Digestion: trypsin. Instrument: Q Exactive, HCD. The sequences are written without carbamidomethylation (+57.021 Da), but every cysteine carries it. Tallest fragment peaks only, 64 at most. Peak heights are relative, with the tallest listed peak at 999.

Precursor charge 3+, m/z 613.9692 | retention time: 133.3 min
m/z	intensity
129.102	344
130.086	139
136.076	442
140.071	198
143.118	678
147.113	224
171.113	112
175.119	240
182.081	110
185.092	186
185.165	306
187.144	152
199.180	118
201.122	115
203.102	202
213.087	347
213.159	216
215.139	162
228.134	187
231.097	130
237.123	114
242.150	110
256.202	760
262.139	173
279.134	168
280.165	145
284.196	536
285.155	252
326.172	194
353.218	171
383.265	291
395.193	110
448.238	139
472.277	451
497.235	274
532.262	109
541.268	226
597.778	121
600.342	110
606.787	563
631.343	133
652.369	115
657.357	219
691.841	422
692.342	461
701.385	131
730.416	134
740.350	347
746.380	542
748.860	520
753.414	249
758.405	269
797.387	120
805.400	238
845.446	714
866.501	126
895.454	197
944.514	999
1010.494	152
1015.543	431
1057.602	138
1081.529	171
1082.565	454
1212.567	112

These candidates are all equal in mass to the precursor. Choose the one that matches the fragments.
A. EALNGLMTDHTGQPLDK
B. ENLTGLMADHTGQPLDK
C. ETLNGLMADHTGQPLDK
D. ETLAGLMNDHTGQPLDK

C - ETLNGLMADHTGQPLDK. Tally of matched b and y ions: 9 for A, 14 for B, 17 for C and 12 for D.

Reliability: 0.99
Ion assignments:
m/z 147.113: y1+
m/z 262.139: y2+
m/z 472.277: y4+
m/z 600.342: y5+
m/z 657.357: y6+
m/z 758.405: y7+
m/z 895.454: y8+
m/z 448.238: y8++
m/z 1010.494: y9+
m/z 1081.529: y10+
m/z 541.268: y10++
m/z 1212.567: y11+
m/z 606.787: y11++
m/z 691.841: y13++
m/z 748.860: y14++
m/z 805.400: y15++
m/z 231.097: b2+
m/z 129.102: y1-H2O+
m/z 130.086: y1-NH3+
m/z 532.262: y10-H2O++
m/z 597.778: y11-H2O++
m/z 740.350: y14-NH3++
m/z 213.087: b2-H2O+
m/z 326.172: b3-H2O+
m/z 497.235: b5-H2O+
m/z 203.102: a2+
m/z 285.155: internal-LNG
m/z 692.342: y13++ isotope